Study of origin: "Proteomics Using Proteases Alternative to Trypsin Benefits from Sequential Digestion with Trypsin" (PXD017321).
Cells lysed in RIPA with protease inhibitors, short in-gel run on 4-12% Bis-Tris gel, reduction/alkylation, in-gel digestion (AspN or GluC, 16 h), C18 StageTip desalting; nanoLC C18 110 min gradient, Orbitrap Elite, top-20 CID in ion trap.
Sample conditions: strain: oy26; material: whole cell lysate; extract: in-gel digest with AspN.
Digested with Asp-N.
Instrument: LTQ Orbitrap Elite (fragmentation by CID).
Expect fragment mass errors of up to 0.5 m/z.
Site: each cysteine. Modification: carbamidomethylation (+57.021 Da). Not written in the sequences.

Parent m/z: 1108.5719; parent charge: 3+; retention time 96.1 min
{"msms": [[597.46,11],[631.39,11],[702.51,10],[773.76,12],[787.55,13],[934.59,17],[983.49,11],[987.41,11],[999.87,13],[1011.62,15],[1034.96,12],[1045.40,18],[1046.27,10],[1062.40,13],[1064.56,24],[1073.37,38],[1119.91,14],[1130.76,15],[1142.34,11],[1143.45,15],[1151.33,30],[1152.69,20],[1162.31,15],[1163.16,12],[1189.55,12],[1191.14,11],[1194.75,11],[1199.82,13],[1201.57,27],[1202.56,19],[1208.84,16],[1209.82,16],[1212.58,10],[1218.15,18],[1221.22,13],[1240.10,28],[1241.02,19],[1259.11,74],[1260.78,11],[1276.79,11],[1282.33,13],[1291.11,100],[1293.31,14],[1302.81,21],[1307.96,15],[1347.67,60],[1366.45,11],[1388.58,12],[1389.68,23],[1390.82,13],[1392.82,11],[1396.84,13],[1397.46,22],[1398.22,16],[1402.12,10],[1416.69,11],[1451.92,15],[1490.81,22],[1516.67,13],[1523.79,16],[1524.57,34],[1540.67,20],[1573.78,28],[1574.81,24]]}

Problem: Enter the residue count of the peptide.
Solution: 31 residues.

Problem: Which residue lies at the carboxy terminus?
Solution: C, cysteine.

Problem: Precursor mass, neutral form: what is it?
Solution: It is 3322.694 Da, since (m/z − 1.00728) × 3 gives that value.

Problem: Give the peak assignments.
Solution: y6 (702.51), y9 +YKA (1064.56), y10(2+) +E (597.46), y12 +PV (1389.68), y19(2+) (1062.40), y21(2+) +VT (1162.31), y23(2+) +GV (1240.10), y24(2+) +T (1291.11), y25(2+) +I (1347.67), y26(2+) +V (1396.84), y29(2+) +TGE (1540.67), b6 (631.39), b12 (1201.57), b22(2+) (1130.76), b27(2+) (1416.69), b29(2+) +TI (1523.79), b30(2+) +V (1573.78), b10-H2O (983.49), b25-H2O(2+) (1302.81), b12 isotope (1202.56), y12 isotope (1390.82)

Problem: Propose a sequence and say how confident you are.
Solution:
#1 DETGEVITGVVTSSKKSESPVEYKAPLTIVC 99%

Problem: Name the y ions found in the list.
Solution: y6, y9, y10, y12, y19, y21, y23, y24, y25, y26 and y29.